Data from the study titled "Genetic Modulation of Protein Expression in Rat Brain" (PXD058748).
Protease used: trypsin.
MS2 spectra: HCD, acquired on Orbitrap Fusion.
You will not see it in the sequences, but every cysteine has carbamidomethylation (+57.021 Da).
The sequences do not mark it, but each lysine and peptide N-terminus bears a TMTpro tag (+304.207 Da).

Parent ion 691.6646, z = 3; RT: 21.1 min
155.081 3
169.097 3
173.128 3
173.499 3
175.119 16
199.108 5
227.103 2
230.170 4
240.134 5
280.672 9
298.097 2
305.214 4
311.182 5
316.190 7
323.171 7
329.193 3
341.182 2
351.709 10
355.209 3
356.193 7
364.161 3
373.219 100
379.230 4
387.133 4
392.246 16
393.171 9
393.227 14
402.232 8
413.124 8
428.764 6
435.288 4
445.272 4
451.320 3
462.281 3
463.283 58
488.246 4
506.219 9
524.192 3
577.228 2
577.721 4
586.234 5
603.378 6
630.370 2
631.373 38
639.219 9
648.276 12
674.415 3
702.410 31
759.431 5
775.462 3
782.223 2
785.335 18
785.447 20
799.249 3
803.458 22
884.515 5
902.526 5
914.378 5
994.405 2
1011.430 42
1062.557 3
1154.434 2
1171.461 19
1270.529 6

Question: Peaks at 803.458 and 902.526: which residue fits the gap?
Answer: The spacing comes out at 99.068. That corresponds to valine (V), residue mass 99.068.

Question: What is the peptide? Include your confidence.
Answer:
  SAPAATVCPEHCDPTR 99%

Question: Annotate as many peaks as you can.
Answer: 169.097 int AP; 175.119 y1; 199.108 int PT; 227.103 int PE; 240.134 int APA; 298.097 int HC; 305.214 cleaved tag; 341.182 int PAAT; 355.209 y3-H2O; 356.193 y3-NH3; 364.161 int PEH; 373.219 y3; 387.133 int CPE; 392.246 b1; 393.171 y6^2+; 413.124 int HCD; 435.288 a2; 445.272 b2-H2O; 463.283 b2; 488.246 y4; 506.219 y8^2+; 524.192 int CPEH; 577.228 y9-H2O^2+; 577.721 y9-NH3^2+; 586.234 y9^2+; 603.378 a4; 631.373 b4; 639.219 int PEHCD; 648.276 y5; 674.415 a5; 702.410 b5; 775.462 a6; 785.335 y6; 785.447 b6-H2O; 803.458 b6; 884.515 b7-H2O; 902.526 b7; 914.378 y7; 994.405 y8-NH3; 1011.430 y8; 1062.557 b8; 1154.434 y9-NH3; 1171.461 y9; 1270.529 y10

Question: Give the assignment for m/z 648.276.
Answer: Peak m/z 648.276 -> y5: the last 5 residues (CDPTR), charge 1+.